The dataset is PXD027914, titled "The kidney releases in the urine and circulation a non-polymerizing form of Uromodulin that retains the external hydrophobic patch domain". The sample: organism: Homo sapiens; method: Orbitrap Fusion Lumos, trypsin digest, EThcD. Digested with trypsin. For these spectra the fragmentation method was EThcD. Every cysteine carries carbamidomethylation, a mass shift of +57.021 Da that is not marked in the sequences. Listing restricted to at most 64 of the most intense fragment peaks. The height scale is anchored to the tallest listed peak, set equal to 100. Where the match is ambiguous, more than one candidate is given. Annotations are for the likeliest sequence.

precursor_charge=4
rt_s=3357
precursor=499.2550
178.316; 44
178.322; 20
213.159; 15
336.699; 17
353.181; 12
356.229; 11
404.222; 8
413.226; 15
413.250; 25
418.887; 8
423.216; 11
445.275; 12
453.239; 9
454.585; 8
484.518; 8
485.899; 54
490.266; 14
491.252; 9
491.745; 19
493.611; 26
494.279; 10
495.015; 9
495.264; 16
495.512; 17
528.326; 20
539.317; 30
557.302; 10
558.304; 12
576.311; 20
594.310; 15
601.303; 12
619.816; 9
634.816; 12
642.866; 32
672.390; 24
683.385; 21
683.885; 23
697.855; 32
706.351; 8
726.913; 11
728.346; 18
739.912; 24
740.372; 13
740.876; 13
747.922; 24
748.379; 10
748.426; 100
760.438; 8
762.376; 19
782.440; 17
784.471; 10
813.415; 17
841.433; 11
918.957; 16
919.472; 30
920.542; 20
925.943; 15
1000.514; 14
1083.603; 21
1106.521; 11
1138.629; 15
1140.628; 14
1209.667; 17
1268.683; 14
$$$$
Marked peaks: y12²⁺ 728.35, y12³⁺ 485.90, z5 601.30, z6 +F 748.38, b5 539.32, c7 782.44, c12²⁺ 697.86, c13²⁺ +E 762.38, c16²⁺ +ELA 918.96
Putative peptide: KEPLAPEEQAHFEELAR (probable, 90%)
Calculated mass: 1992.9905 Da
Precursor mass error: +0.2 ppm
Bond coverage: 6 of 16
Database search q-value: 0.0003
Precursor neutral mass: 1992.991 Da
Residues whose order the peaks leave open: K1-A5, P6-E7, E8-H11, E14-A16